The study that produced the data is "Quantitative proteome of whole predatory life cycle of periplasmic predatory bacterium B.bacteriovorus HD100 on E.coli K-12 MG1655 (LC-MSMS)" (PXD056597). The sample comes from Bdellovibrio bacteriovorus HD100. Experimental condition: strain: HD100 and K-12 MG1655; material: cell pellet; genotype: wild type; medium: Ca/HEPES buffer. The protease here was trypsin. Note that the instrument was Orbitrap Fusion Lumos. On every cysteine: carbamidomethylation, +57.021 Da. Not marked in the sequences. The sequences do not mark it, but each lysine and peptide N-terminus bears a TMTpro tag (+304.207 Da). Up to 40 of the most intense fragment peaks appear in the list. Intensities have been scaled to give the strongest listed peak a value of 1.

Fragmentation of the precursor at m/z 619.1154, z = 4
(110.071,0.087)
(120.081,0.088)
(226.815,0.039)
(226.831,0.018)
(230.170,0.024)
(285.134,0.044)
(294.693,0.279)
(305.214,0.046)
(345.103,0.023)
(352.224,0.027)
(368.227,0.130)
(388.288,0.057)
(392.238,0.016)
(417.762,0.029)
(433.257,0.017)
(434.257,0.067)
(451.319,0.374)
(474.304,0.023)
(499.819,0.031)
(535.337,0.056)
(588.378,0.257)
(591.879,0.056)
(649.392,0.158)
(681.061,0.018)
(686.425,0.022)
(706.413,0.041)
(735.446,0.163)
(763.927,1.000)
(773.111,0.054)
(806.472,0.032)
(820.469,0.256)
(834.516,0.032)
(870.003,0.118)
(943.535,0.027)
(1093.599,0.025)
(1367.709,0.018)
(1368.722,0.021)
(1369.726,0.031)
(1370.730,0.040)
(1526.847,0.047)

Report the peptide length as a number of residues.
17 residues.

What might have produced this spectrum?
{"EIRPVVALDGGDIVFHK": "99%"}

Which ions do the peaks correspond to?
imm H (110.071); imm F (120.081); int(FH) (285.134); y2++ (294.693); cleaved tag (305.214); int(DGGD) (345.103); b3++ (352.224); y3++ (368.227); b4-NH3++ (392.238); y4++ (417.762); b1 (434.257); y1 (451.319); y5++ (474.304); b6++ (499.819); b7++ (535.337); y2 (588.378); b8++ (591.879); b9++ (649.392); b11++ (706.413); y3 (735.446); b12++ (763.927); b13++ (820.469); y4 (834.516); b14++ (870.003); b15++ (943.535); b12 (1526.847)

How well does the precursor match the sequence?
The error is -1.0 ppm relative to the theoretical m/z of 619.1160.